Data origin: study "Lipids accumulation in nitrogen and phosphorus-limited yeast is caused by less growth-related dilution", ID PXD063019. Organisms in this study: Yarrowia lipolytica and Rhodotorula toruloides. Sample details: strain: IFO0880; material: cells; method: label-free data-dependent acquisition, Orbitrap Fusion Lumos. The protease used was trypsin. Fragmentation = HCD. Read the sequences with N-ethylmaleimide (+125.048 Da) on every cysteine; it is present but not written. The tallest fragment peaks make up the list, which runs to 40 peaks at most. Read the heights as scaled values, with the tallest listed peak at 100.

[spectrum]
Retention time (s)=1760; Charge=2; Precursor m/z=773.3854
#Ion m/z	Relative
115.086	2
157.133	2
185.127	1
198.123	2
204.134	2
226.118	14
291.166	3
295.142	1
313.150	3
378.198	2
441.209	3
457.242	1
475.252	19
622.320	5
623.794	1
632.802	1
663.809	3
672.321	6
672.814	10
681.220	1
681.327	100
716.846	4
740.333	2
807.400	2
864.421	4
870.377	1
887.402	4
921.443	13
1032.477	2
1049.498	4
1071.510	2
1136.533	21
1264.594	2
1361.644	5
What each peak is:
  204.134 y(2)
  291.166 y(3)
  378.198 y(4)
  475.252 y(5)
  622.320 y(6)
  807.400 y(8)
  864.421 y(9)
  921.443 y(10)
  1049.498 y(11)
  1136.533 y(12)
  1264.594 y(13)
  632.802 y(13)++
  1361.644 y(14)
  681.327 y(14)++
  716.846 y(15)++
  185.127 b(2)
  457.242 y(5)-H2O
  1032.477 y(11)-NH3
  623.794 y(13)-H2O++
  672.321 y(14)-H2O++
  672.814 y(14)-NH3++
  157.133 a(2)
  198.123 internal PQ-CO
  226.118 internal PQ
  295.142 internal PQS-H2O
  313.150 internal PQS
  441.209 internal PQSQ
Likeliest peptide: LAPQSQGGGQFPSSGK
Confidence: very high
Runners-up: -
Modifications: none | Monoisotopic mass: 1544.7583 Da | Share of listed intensity explained: 94% | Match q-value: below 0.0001 | Residues the ladder does not order: G9-Q10, G15-K16